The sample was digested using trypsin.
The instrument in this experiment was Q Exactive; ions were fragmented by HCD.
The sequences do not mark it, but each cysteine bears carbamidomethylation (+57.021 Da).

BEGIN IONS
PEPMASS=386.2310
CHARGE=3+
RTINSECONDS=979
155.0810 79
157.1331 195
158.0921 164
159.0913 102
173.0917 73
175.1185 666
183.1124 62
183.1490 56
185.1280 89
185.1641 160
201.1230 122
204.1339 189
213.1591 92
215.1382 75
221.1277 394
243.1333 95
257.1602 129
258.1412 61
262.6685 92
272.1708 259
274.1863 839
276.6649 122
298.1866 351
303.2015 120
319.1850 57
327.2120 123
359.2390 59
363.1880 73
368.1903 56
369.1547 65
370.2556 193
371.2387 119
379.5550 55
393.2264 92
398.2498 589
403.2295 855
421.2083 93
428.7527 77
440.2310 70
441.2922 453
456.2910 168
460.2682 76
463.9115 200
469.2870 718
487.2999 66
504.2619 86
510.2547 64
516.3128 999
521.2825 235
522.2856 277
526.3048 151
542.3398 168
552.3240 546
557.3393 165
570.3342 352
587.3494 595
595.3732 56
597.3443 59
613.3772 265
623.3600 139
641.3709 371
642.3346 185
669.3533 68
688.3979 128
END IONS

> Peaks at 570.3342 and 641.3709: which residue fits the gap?
Taking the difference yields 71.0367, in agreement with alanine (A), residue mass 71.0371.

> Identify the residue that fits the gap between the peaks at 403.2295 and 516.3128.
A residue mass of 113.0841, that of leucine or isoleucine (L/I), matches the observed gap of 113.0833.

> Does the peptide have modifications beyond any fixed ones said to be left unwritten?
No, none to report.

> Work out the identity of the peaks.
155.0810  AT-H2O internal
157.1331  AL-CO internal
158.0921  y1-NH3
173.0917  AT internal
175.1185  y1
185.1280  AL internal
215.1382  LE-CO internal
243.1333  LE internal
257.1602  y2-NH3
274.1863  y2
276.6649  b6-H2O(2+)
327.2120  b3
370.2556  a4
398.2498  b4
403.2295  y3
441.2922  a5
469.2870  b5
516.3128  y4
542.3398  a6
552.3240  b6-H2O
570.3342  b6
587.3494  y5
613.3772  a7
623.3600  b7-H2O
641.3709  b7
688.3979  y6

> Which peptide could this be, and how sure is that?
#1 RIGAATALEVR, probability 90%
#2 RIGAATAIEVR, probability 5%
Leucine and isoleucine cannot be told apart here.

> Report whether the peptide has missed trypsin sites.
Missed cleavages: 1; C-terminal to R1.